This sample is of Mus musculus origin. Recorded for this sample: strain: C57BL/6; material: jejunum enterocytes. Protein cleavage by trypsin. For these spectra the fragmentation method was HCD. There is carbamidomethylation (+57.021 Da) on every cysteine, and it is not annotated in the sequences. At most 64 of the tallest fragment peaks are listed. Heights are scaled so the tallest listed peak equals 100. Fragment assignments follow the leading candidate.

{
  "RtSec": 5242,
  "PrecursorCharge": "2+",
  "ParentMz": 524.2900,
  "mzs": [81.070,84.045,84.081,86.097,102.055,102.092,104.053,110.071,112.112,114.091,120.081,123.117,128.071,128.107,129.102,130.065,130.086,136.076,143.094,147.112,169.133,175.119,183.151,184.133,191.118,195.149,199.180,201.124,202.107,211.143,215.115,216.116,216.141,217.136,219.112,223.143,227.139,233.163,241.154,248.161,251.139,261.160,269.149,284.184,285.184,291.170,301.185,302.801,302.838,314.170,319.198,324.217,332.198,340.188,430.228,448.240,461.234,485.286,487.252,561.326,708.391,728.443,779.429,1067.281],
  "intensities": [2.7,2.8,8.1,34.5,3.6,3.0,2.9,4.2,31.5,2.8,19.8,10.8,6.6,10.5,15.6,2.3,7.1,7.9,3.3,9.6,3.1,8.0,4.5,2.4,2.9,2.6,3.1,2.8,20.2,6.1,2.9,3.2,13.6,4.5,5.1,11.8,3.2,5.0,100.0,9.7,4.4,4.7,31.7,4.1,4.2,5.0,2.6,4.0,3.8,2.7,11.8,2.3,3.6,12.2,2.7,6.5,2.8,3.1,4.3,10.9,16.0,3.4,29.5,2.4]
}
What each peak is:
ion	m/z
y1	147.11
y2	248.16
y3	319.20
y4	448.24
y5	561.33
y6	708.39
y7	779.43
b2	269.15
b3	340.19
b4	487.25
y1-H2O	129.10
y1-NH3	130.09
y3-H2O	301.19
y4-H2O	430.23
b2-H2O	251.14
a1	128.07
a2	241.15
AF-CO internal	191.12
AF internal	219.11
FL-CO internal	233.16
FL internal	261.16
LEA internal	314.17
LAF internal	332.20
E-H2O immonium	84.05
K-NH3 immonium	84.08
L/I immonium	86.10
E immonium	102.06
F immonium	120.08
Interpretation: (+26)-ELAFLEATK (confidence 90%)
Calculated mass: 1046.5648 Da; Explained intensity: 64%; Cleavages seen: 7 of 8; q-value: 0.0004; Neutral mass: 1046.565 Da; Order not fixed by the main ion series: E1-L2